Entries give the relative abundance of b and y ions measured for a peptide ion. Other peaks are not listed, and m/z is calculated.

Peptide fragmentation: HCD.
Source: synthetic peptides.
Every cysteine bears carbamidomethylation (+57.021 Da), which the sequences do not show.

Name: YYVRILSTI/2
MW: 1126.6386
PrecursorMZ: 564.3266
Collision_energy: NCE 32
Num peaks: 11
132.102 62 y(1)
233.150 100 y(2)
327.134 16 b(2)
582.303 26 b(4)
695.388 22 b(5)
702.451 20 y(6)
801.519 97 y(7)
808.472 61 b(6)
895.504 57 b(7)
964.583 36 y(8)
996.551 35 b(8)

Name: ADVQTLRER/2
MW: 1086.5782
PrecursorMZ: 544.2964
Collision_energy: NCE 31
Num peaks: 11
175.119 11 y(1)
187.071 2 b(2)
286.140 2 b(3)
304.162 2 y(2)
401.730 2 y(6)^2
451.264 100 y(7)^2
508.778 2 y(8)^2
674.394 1 y(5)
784.431 1 b(7)
802.453 1 y(6)
913.474 6 b(8)

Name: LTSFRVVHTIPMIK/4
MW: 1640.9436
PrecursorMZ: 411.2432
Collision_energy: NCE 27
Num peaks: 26
147.113 55 y(1)
215.139 18 b(2)
244.649 16 y(4)^2
260.197 28 y(2)
314.184 7 b(8)^3
391.237 12 y(3)
402.242 4 b(7)^2
420.244 9 y(7)^2
470.772 25 b(8)^2
476.611 28 y(12)^3
488.290 100 y(4)
499.287 15 b(13)^3
510.294 96 y(13)^3
519.312 9 y(9)^2
521.296 40 b(9)^2
597.363 4 y(10)^2
601.374 12 y(5)
670.897 6 y(11)^2
691.884 3 b(12)^2
702.422 24 y(6)
704.409 6 b(6)
714.413 4 y(12)^2
803.477 7 b(7)
839.481 4 y(7)
940.536 7 b(8)
1041.584 9 b(9)

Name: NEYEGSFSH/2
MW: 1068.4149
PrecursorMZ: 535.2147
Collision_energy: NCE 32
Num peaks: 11
156.077 100 y(1)
243.109 75 y(2)
244.093 71 b(2)
390.177 22 y(3)
407.156 26 b(3)
413.672 1 y(7)^2
477.209 16 y(4)
534.231 89 y(5)
663.273 58 y(6)
826.337 80 y(7)
955.379 3 y(8)

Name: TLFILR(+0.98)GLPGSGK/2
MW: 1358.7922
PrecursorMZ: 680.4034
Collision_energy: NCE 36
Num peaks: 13
147.113 2 y(1)
204.134 4 y(2)
215.139 46 b(2)
291.166 5 y(3)
348.188 5 y(4)
362.207 33 b(3)
445.241 100 y(5)
475.292 6 b(4)
558.325 6 y(6)
615.346 39 y(7)
772.431 4 y(8)
885.515 7 y(9)
998.599 2 y(10)

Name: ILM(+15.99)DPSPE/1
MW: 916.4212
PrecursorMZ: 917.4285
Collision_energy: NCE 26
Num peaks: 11
227.175 12 b(2)
245.113 79 y(2)
332.145 12 y(3)
374.211 21 b(3)
429.198 100 y(4)
489.238 58 b(4)
544.225 40 y(5)
586.291 17 b(5)
673.323 68 b(6)
691.260 26 y(6)
804.344 9 y(7)

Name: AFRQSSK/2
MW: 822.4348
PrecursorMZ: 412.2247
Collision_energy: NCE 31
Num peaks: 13
147.113 100 y(1)
219.113 13 b(2)
234.145 32 y(2)
295.656 7 b(5)^2
321.177 16 y(3)
375.214 44 b(3)
376.706 32 y(6)^2
449.235 7 y(4)
503.272 23 b(4)
590.305 60 b(5)
605.337 30 y(5)
677.337 81 b(6)
752.405 23 y(6)

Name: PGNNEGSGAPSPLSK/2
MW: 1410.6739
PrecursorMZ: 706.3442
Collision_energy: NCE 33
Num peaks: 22
147.113 41 y(1)
155.081 21 b(2)
234.145 74 y(2)
269.124 31 b(3)
347.229 10 y(3)
383.167 24 b(4)
444.282 74 y(4)
512.210 41 b(5)
531.314 11 y(5)
628.366 100 y(6)
656.263 5 b(7)
699.404 15 y(7)
756.425 32 y(8)
784.322 26 b(9)
843.457 23 y(9)
900.479 91 y(10)
968.407 26 b(11)
1029.521 16 y(11)
1143.564 22 y(12)
1178.544 8 b(13)
1257.607 5 y(13)
1314.628 19 y(14)

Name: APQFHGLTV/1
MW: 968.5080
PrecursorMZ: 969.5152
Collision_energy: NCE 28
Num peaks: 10
297.156 9 b(3)
444.224 14 b(4)
526.298 69 y(5)
581.283 64 b(5)
638.305 53 b(6)
673.367 38 y(6)
751.389 100 b(7)
801.425 19 y(7)
852.436 46 b(8)
898.478 29 y(8)

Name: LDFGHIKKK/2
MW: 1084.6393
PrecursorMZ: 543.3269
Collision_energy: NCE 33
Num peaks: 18
147.113 59 y(1)
229.118 40 b(2)
275.208 33 y(2)
327.227 18 y(5)^2
355.737 13 y(6)^2
403.303 27 y(3)
429.271 100 y(7)^2
470.274 10 b(8)^2
486.785 45 y(8)^2
516.387 25 y(4)
570.267 70 b(5)
653.446 19 y(5)
683.351 31 b(6)
710.467 46 y(6)
811.446 11 b(7)
857.536 38 y(7)
939.541 15 b(8)
972.562 39 y(8)